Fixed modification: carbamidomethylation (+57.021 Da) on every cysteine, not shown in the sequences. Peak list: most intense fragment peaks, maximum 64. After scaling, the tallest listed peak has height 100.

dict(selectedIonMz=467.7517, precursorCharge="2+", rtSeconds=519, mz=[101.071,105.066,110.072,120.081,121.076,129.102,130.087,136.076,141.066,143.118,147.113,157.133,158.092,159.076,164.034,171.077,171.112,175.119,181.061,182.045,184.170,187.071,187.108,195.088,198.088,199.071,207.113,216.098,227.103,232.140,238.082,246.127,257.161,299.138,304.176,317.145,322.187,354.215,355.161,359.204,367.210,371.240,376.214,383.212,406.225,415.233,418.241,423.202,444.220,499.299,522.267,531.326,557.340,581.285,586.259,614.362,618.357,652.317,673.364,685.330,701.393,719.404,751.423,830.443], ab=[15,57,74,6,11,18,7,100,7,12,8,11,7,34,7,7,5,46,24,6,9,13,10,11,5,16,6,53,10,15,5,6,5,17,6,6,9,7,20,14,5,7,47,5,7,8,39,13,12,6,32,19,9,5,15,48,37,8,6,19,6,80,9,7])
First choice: SQTSLGSVR [very strong]
Formula: C37H67N13O15
Calculated mass: 933.4880 Da
Mass error: +0.9 ppm
Intensity explained: 32%
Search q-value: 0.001
Measured neutral mass: 933.489 Da
Labelled peaks:
m/z 101.071: Q immonium
m/z 158.092: y1-NH3
m/z 175.119: y1
m/z 198.088: b2-H2O
m/z 199.071: b2-NH3
m/z 216.098: b2
m/z 257.161: y2-NH3
m/z 299.138: b3-H2O
m/z 317.145: b3
m/z 415.233: y8-H2O++
m/z 418.241: y4
m/z 531.326: y5
m/z 618.357: y6
m/z 701.393: y7-H2O
m/z 719.404: y7
m/z 830.443: y8-NH3

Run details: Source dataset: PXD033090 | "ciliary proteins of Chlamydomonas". The analysed material came from Chlamydomonas reinhardtii. Proteins were cut into peptides with trypsin. The instrument in this experiment was Q Exactive HF; ions were fragmented by HCD.